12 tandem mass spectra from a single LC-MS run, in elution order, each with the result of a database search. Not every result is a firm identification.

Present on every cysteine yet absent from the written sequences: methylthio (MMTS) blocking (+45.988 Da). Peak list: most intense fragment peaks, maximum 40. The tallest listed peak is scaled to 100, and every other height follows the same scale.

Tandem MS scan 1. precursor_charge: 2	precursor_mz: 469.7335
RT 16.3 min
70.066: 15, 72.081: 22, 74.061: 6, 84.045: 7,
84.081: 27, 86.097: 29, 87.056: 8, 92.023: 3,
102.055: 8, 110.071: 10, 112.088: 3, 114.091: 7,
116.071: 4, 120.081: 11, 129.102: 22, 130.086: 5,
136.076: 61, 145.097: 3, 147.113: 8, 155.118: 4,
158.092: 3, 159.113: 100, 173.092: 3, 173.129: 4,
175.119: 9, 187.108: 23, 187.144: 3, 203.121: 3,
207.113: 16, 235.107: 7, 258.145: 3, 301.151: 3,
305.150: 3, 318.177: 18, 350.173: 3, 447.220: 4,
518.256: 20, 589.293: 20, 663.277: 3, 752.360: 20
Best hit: SVYAAEE[+14.0157]R 0.90
Chemical formula: C40H63N11O15; Calculated monoisotopic mass: 937.4505 Da; Mass error: +2.1 ppm; Intensity explained: 65%; Bonds covered: 6 of 7; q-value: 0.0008; From protein: Muscle LIM protein 1 (LOC103505787, A0A3Q0IQ10); Protein's organism: Diaphorina citri
Labelled peaks: 159.11 a2; 136.08 imm Y; 187.11 b2; 72.08 imm V; 752.36 y6; 589.29 y5; 518.26 y4; 318.18 y2; 207.11 internal-YA-CO; 175.12 y1; 102.06 imm E; 84.05 imm E-H2O; 235.11 internal-YA; 447.22 y3; 158.09 y1-NH3; 301.15 y2-NH3; 350.17 b3; 112.09 imm R-NH3

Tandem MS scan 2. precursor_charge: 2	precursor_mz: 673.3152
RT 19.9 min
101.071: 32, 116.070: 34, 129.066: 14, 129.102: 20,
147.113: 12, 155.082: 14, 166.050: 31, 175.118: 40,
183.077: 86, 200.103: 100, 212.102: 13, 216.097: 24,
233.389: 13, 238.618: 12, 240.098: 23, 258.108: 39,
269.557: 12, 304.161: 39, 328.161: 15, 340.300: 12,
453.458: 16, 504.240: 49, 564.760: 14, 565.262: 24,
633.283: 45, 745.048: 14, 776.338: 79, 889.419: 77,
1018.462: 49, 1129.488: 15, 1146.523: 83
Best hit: AQQELE[+14.0157]EAEER 0.90
Chemical formula: C54H88N16O24; Calculated monoisotopic mass: 1344.6157 Da; Mass error: +0.1 ppm; Intensity explained: 75%; Bonds covered: 8 of 10; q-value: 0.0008; From protein: Myosin heavy chain, muscle-like (LOC103512418, A0A3Q0IZQ4); Protein's organism: Diaphorina citri
Labelled peaks: 200.10 b2; 183.08 b2-NH3; 1146.52 y9; 776.34 y6; 889.42 y7; 1018.46 y8; 504.24 y4; 633.28 y5; 175.12 y1; 304.16 y2; 258.11 internal-QE; 101.07 imm Q; 240.10 internal-QE-H2O; 1129.49 y9-NH3; 328.16 b3; 564.76 y9-H2O++

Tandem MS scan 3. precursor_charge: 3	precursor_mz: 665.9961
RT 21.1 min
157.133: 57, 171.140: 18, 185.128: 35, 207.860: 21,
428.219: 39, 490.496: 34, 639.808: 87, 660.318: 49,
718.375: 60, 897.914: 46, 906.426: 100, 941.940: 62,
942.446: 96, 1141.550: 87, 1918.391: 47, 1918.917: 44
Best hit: LADELRAEQDHAQTQE[+14.0157]K 0.35
Labelled peaks: 906.43 y15++; 942.45 y16++ 13C; 639.81 b11++; 1141.55 b10; 941.94 y16++; 718.38 y6; 157.13 a2; 660.32 prec-NH3+++; 897.91 y15-NH3++; 428.22 y7++; 185.13 b2

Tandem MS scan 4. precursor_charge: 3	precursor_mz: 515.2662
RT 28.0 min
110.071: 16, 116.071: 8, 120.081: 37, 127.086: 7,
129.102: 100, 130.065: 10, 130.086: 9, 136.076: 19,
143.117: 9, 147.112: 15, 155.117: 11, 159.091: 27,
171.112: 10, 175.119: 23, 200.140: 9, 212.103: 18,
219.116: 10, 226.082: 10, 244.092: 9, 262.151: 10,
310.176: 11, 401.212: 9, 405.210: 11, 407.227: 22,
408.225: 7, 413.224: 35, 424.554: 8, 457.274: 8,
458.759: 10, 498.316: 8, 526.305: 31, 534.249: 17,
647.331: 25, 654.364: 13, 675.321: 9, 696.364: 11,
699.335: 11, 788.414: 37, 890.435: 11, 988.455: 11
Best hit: RANALQNELEE[+14.0157]SR 0.80; alternatively RANALQNELE[+14.0157]ESR 0.05
The fragments leave the site open.
From protein: Myosin heavy chain, muscle-like (LOC103512418, A0A3Q0IZQ4); Protein's organism: Diaphorina citri
Labelled peaks (first sequence): 413.22 b4; 526.31 b5; 647.33 y5; 175.12 y1; 534.25 y4; 654.36 b6; 405.21 y3; 890.44 y7; 262.15 y2

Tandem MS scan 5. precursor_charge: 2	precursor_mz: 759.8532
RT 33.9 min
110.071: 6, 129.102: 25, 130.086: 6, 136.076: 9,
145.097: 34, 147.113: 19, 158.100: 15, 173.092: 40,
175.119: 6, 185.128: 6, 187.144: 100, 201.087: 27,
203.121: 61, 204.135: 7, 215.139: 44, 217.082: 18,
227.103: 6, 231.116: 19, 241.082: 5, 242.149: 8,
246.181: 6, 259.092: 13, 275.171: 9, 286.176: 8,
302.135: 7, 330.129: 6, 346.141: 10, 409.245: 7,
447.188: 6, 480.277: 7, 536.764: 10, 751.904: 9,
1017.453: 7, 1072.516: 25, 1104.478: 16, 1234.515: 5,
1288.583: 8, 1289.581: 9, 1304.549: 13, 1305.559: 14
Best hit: MVDTPEEAEE[+14.0157]VAGK 0.10; alternatively MVDTPE[+14.0157]EAEEVAGK 0.10; alternatively MVDTPEE[+14.0157]AEEVAGK 0.10; alternatively MVDTPEEAE[+14.0157]EVAGK 0.10
The fragments leave the site open.
Labelled peaks (first sequence): 203.12 a2; 129.10 y1-H2O; 1072.52 y10; 147.11 y1; 231.12 b2; 346.14 b3; 536.76 y10++; 275.17 y3; 1289.58 y12 13C; 1288.58 y12; 204.14 y2; 130.09 y1-NH3; 447.19 b4; 330.13 internal-EEA

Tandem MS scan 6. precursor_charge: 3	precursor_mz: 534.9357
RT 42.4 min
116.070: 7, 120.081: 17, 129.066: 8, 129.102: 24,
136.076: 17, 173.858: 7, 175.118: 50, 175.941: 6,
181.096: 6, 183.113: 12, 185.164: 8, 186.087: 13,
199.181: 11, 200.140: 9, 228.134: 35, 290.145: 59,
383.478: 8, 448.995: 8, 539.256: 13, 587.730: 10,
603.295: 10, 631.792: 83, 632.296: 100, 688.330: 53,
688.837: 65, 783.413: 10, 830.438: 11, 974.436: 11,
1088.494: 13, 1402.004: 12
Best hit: AGVLGQME[+14.0157]ELRDDR 0.15; alternatively AGVLGQMEE[+14.0157]LRDDR 0.15; alternatively AGVLGQMEELRD[+14.0157]DR 0.05; alternatively AGVLGQMEELR[+14.0157]DDR 0.05
The fragments leave the site open.
Labelled peaks (first sequence): 632.30 y10++ 13C; 631.79 y10++; 688.84 y11++ 13C; 290.15 y2; 688.33 y11++; 175.12 y1; 228.13 b3; 186.09 internal-GQ; 539.26 y8++; 200.14 a3; 129.07 b2

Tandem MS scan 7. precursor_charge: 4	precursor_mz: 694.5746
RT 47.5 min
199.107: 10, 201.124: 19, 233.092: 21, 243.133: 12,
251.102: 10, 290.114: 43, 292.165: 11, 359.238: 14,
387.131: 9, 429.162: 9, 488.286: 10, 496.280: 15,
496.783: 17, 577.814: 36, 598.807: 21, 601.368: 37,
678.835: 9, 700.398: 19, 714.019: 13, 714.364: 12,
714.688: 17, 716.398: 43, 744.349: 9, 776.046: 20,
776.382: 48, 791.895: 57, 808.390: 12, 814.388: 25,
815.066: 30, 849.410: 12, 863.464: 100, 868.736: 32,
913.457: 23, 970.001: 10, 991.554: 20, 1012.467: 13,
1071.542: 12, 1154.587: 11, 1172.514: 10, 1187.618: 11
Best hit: GNYN[+0.9840]GESNIKDPESDYKFDLELAR 0.65; alternatively GN[+0.9840]YNGESNIKDPESDYKFDLELAR 0.15; alternatively GNYNGESN[+0.9840]IKDPESDYKFDLELAR 0.10
From protein: LOW QUALITY PROTEIN: apolipophorins-like (LOC103505251, A0A3Q0IJI9); Protein's organism: Diaphorina citri
Labelled peaks (first sequence): 863.46 y7; 791.90 y13++; 776.38 y20+++ 13C; 716.40 y6; 601.37 y5; 577.81 y9++; 868.74 y22+++; 814.39 y21+++; 913.46 y15++; 776.05 y20+++; 991.55 y8; 496.78 y8++ 13C; 496.28 y8++; 359.24 y3; 714.02 y18+++; 243.13 internal-LE; 849.41 y14++; 292.17 internal-YK; 970.00 y16++; 488.29 y4; 429.16 internal-DPES; 678.84 y11++

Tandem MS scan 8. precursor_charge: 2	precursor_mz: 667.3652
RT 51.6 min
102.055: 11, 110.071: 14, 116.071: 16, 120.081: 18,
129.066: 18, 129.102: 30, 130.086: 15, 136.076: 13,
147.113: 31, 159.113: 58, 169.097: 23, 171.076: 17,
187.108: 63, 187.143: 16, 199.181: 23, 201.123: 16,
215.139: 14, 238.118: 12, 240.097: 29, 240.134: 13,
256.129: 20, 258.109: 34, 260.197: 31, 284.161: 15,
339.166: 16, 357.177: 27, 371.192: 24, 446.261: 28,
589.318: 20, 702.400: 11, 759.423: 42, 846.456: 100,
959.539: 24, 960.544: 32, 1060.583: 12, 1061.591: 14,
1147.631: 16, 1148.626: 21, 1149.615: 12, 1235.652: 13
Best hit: VSSTLSGLE[+14.0157]GELK 0.90
Chemical formula: C57H100N14O22; Calculated monoisotopic mass: 1332.7137 Da; Mass error: +1.6 ppm; Intensity explained: 65%; Bonds covered: 10 of 12; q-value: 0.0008
Labelled peaks: 846.46 y8; 187.11 b2; 159.11 a2; 759.42 y7; 260.20 y2; 147.11 y1; 129.10 y1-H2O; 446.26 y4; 357.18 b4-H2O; 959.54 y9; 371.19 internal-GLE[+14.0157]G; 169.10 b2-H2O; 589.32 y5; 256.13 b3-H2O; 187.14 internal-TL-CO; 201.12 internal-LS; 130.09 y1-NH3; 1061.59 y10 13C; 215.14 internal-TL; 1060.58 y10; 102.06 imm E; 702.40 y6

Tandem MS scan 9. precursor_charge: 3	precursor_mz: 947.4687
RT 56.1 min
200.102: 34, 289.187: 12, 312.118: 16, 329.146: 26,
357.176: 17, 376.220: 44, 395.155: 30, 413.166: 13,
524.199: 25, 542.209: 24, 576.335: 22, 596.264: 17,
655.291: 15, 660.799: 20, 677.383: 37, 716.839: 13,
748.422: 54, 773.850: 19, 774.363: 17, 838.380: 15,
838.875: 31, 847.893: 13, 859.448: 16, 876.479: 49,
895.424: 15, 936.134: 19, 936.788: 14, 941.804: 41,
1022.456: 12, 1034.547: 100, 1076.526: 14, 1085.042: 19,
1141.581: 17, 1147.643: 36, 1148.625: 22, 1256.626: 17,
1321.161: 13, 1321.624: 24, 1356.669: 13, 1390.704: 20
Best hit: no confident match

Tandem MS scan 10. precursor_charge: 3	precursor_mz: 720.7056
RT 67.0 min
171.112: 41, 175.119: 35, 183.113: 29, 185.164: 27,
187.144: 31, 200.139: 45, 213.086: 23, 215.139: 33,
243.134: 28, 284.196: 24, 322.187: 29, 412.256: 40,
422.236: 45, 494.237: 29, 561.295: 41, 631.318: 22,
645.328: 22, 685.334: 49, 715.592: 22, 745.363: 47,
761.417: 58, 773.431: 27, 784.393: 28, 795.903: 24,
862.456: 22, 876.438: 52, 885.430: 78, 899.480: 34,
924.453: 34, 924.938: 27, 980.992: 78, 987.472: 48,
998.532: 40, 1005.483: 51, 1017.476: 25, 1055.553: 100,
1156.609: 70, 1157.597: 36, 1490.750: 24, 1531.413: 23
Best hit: AKLEQTLDE[+14.0157]LEDSLEREK 0.85
Chemical formula: C91H154N24O36; Calculated monoisotopic mass: 2159.0958 Da; Mass error: -0.4 ppm; Intensity explained: 38%; Bonds covered: 9 of 17; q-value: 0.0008; From protein: Myosin heavy chain, muscle-like (LOC103512418, A0A3Q0IZQ4); Protein's organism: Diaphorina citri
Labelled peaks: 980.99 y16++; 761.42 y6; 876.44 y7; 1005.48 y8; 987.47 y8-H2O; 745.36 y12++; 200.14 b2; 561.30 y4; 899.48 b8; 924.45 y15++; 494.24 y8-H2O++; 183.11 b2-NH3; 795.90 y13++; 631.32 y10++

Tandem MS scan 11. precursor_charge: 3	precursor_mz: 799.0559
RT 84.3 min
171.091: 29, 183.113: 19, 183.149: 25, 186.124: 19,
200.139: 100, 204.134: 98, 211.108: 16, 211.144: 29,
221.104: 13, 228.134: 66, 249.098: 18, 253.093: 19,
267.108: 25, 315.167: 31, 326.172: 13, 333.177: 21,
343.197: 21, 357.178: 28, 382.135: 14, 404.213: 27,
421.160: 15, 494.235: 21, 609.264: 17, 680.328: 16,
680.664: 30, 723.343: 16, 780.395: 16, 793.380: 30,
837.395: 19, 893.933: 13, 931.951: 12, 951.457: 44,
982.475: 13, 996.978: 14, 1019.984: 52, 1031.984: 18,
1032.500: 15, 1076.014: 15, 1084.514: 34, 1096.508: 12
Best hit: NLEHDIDNIRE[+14.0157]QLEEEAEGK 0.10; alternatively NLEHDIDNIREQLE[+14.0157]EEAEGK 0.10; alternatively NLEHDIDNIREQLEE[+14.0157]EAEGK 0.10
The fragments leave the site open.
Labelled peaks (first sequence): 200.14 a2; 204.13 y2; 228.13 b2; 1019.98 y17++; 951.46 y16++; 1084.51 y18++; 315.17 y3-H2O; 793.38 prec-NH3+++; 680.66 y17+++ 13C; 357.18 b3; 404.21 y4; 267.11 internal-EH; 333.18 y3; 494.24 b4; 837.40 y14++; 253.09 internal-HD; 186.12 y2-H2O; 249.10 internal-EH-H2O; 1031.98 b17++; 609.26 b5; 211.11 b2-NH3; 680.33 y17+++; 723.34 y18+++; 1032.50 y9; 382.14 internal-EHD; 893.93 y15++; 931.95 b15++; 1096.51 b18++

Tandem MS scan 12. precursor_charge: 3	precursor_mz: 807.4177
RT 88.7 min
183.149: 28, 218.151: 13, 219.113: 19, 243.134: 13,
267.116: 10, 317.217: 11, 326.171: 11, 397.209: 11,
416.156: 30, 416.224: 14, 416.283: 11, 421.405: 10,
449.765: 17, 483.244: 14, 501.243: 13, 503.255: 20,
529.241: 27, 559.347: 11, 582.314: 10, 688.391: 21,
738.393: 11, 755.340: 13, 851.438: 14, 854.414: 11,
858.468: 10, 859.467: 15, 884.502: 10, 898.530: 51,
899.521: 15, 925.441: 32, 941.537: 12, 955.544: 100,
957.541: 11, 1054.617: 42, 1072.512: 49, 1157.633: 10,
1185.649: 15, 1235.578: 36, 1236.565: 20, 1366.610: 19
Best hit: YDHLPEVAFYMVGPIEE[+14.0157]VVAK 0.85
Chemical formula: C114H170N24O32S; Calculated monoisotopic mass: 2419.2134 Da; Mass error: +7.4 ppm; Intensity explained: 74%; Bonds covered: 15 of 20; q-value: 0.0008; From protein: ATP synthase subunit beta (LOC103512041, A0A3Q0J398); Protein's organism: Diaphorina citri
Labelled peaks: 955.54 y9; 898.53 y8; 1072.51 b9; 1054.62 y10; 1235.58 b10; 925.44 b8; 416.16 b3; 529.24 b4; 688.39 y6; 219.11 internal-AF; 1366.61 b11; 449.77 y8++; 1185.65 y11; 483.24 internal-PIEE[+14.0157]; 243.13 internal-IE; 218.15 y2; 501.24 a4; 755.34 b6; 317.22 y3; 326.17 internal-PEV; 559.35 y5; 397.21 internal-PEVA; 416.28 y4; 854.41 b7; 582.31 internal-PIEE[+14.0157]V

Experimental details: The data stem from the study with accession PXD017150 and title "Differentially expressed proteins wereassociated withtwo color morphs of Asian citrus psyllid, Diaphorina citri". Taxon: Diaphorina citri. Whole psyllids cryoground, TCA/acetone precipitation, urea/TEAB resuspension, DTT reduction, MMTS alkylation, trypsin digestion, MCX SPE cleanup; LC-MS/MS on a Q Exactive. Enzyme: trypsin. For these measurements the instrument was Q Exactive.